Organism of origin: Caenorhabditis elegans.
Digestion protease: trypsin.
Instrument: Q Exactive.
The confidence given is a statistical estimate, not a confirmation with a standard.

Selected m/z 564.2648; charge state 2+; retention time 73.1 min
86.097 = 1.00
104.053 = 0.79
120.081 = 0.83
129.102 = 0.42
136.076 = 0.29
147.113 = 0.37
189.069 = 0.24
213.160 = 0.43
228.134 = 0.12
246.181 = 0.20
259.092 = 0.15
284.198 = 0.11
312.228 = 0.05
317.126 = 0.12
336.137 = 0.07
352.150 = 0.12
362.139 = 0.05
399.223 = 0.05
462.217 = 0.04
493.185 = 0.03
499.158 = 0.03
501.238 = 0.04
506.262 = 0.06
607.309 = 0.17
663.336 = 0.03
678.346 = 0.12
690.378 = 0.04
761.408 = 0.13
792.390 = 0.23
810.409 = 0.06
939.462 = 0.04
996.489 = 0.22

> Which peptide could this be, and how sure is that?
  MGFNATMEVK [99%]

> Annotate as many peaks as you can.
120.081 imm(F), 104.053 imm(M), 129.102 y1-H2O, 147.113 y1, 189.069 b2, 792.390 y7, 996.489 y9, 246.181 y2, 607.309 y5, 678.346 y6, 336.137 b3, 506.262 y4, 362.139 int TME, 939.462 y8

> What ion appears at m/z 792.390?
That's y7 at m/z 792.390, in other words the last 7 residues (NATMEVK), charge 1+.